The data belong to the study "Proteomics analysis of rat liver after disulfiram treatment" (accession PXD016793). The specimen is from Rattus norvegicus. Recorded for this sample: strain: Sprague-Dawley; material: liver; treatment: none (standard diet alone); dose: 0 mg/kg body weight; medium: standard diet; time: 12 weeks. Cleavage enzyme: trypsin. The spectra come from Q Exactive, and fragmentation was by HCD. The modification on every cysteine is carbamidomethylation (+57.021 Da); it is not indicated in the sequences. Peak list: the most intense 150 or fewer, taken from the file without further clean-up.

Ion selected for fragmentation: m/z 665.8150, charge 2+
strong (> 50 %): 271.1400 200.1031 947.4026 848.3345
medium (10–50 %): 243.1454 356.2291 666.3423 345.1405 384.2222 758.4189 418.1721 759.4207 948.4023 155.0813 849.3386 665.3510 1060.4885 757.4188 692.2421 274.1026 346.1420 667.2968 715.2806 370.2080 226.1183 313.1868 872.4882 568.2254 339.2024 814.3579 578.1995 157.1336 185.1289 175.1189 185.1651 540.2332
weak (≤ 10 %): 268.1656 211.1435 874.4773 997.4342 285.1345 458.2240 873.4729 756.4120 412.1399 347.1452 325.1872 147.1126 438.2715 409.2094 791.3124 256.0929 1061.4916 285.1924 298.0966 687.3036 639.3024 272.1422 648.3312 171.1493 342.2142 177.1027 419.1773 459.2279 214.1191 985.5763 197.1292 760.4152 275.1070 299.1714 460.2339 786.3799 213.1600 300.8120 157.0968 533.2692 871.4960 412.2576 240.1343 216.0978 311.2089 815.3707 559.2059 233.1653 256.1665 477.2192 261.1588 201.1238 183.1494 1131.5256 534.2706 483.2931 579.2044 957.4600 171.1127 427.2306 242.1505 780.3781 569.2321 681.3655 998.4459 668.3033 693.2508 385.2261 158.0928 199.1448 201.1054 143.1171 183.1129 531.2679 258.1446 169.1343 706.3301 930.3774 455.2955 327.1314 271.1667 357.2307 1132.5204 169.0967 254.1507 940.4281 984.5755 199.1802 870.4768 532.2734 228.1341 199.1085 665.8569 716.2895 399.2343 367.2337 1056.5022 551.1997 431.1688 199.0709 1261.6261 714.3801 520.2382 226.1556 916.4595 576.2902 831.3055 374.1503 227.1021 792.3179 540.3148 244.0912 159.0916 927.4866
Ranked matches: {"AGAAIVGVNCHFD": "firm, 99%"}
PTMs: only the fixed ones; Calculated monoisotopic mass: 1329.6136 Da; Matched intensity: 46%; Neutral mass: 1329.615 Da; Stretches of unproven order: A1-A3, H11-D13
Identified fragments:
* 200.1031 = b3
* 201.1054 = b3+i
* 243.1454 = a4
* 256.1665 = internal AAI
* 271.1400 = b4
* 272.1422 = b4+i
* 313.1868 = internal GAAI
* 356.2291 = a5
* 357.2307 = a5+i
* 370.2080 = internal VGVN
* 374.1503 = internal VNC
* 384.2222 = b5
* 385.2261 = b5+i
* 412.1399 = internal NCH
* 418.1721 = y3
* 419.1773 = y3+i
* 431.1688 = internal GVNC
* 455.2955 = a6
* 483.2931 = b6
* 540.3148 = b7
* 559.2059 = internal NCHF
* 578.1995 = y4
* 579.2044 = y4+i
* 692.2421 = y5
* 693.2508 = y5+i
* 791.3124 = y6
* 792.3179 = y6+i
* 831.3055 = y7-NH3
* 848.3345 = y7
* 849.3386 = y7+i
* 930.3774 = y8-NH3
* 947.4026 = y8
* 948.4023 = y8+i
* 1060.4885 = y9
* 1061.4916 = y9+i
* 1131.5256 = y10
* 1132.5204 = y10+i